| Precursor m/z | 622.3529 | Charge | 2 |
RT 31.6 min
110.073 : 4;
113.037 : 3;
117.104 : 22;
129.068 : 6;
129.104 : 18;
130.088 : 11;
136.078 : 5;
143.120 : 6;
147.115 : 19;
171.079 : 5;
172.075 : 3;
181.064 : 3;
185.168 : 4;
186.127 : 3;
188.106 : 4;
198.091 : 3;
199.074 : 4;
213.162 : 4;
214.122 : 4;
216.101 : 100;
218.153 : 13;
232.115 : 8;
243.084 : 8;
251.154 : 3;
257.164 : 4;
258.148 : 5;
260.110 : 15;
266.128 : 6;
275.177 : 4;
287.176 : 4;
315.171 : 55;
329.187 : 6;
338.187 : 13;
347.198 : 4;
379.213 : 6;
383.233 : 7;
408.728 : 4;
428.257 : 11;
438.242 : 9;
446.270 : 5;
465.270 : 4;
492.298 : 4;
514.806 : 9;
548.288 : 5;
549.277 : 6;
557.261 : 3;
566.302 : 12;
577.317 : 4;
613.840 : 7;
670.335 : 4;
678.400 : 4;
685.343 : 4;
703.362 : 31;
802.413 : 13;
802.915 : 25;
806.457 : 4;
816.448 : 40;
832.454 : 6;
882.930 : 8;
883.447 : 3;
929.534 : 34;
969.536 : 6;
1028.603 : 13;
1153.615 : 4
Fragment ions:
m/z 147.115: y1 +K
m/z 275.177: y2 +Q
m/z 438.242: y3 +Y
m/z 566.302: y4 +Q
m/z 703.362: y5 +H
m/z 816.448: y6 +L
m/z 408.728: y6++
m/z 929.534: y7 +I
m/z 465.270: y7++
m/z 1028.603: y8 +V
m/z 514.806: y8++
m/z 216.101: b2 +TN
m/z 315.171: b3 +V
m/z 428.257: b4 +I
m/z 678.400: b6 +LH
m/z 806.457: b7 +Q
m/z 969.536: b8 +Y
m/z 129.104: y1-H2O
m/z 130.088: y1-NH3
m/z 257.164: y2-H2O
m/z 258.148: y2-NH3
m/z 548.288: y4-H2O
m/z 549.277: y4-NH3
m/z 198.091: b2-H2O
m/z 199.074: b2-NH3
m/z 188.106: a2
m/z 287.176: a3
m/z 613.840: p-NH3++
m/z 185.168: internal-VI-CO
m/z 186.127: internal-NV-CO
m/z 213.162: internal-VI
m/z 214.122: internal-NV
m/z 251.154: internal-LH
m/z 266.128: internal-HQ
m/z 379.213: internal-LHQ
m/z 492.298: internal-ILHQ
m/z 110.073: Imm-H
m/z 136.078: Imm-Y
Possible peptides:
1. TNVILHQYQK (very strong)
Modified residues: none
Chemical formula: C56H90N16O16
Theoretical neutral mass: 1242.6721 Da
Precursor error: +15.4 ppm
Share of listed intensity explained: 70%
Bonds covered: 8 of 9
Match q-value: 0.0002
Observed mass: 1242.691 Da
Stretches of unproven order: T1-N2

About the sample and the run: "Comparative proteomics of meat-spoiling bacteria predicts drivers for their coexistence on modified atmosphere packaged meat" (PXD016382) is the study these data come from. Recorded for this sample: material: bacterial cells; medium: meat simulation medium; time: exponential growth phase. Digestion of the proteins employed trypsin. How were the spectra acquired? On Q Exactive HF-X, using HCD.